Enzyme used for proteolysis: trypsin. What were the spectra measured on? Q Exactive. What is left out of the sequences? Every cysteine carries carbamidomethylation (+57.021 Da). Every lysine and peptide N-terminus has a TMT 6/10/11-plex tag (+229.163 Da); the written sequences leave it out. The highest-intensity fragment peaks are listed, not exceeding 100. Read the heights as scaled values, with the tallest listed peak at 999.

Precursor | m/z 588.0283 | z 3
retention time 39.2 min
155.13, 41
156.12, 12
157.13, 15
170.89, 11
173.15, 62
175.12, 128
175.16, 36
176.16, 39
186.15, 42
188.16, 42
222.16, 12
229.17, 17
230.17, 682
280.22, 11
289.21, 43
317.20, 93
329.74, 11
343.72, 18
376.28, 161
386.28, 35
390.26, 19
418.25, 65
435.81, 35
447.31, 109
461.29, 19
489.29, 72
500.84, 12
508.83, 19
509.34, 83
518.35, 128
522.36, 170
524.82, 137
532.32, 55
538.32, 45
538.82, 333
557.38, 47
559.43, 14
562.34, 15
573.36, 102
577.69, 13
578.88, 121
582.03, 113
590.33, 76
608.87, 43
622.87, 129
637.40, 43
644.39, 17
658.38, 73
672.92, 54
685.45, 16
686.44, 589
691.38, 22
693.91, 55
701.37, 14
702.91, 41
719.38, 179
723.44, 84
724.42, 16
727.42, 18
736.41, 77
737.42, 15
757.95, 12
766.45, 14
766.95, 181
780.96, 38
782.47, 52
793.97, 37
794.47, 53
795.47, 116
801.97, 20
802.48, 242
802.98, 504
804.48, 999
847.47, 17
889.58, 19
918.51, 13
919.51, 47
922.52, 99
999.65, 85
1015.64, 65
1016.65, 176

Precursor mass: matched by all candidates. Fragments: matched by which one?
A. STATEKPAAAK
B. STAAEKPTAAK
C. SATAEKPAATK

Chosen: A (STATEKPAAAK).

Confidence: very strong, 99%
Labelled peaks:
  230.17 whole tag
  289.21 a1
  317.20 b1
  343.72 y5++
  376.28 y1
  390.26 a2
  418.25 b2
  447.31 y2
  461.29 a3
  489.29 b3
  518.35 y3
  522.36 y6++
  538.82 b6++
  562.34 a4
  582.03 precursor-H2O+++
  590.33 b4
  622.87 b8++
  637.40 y8++
  658.38 b9++
  672.92 y9++
  686.44 y5
  691.38 a5
  693.91 b10++
  701.37 b5-H2O
  719.38 b5
  723.44 y10++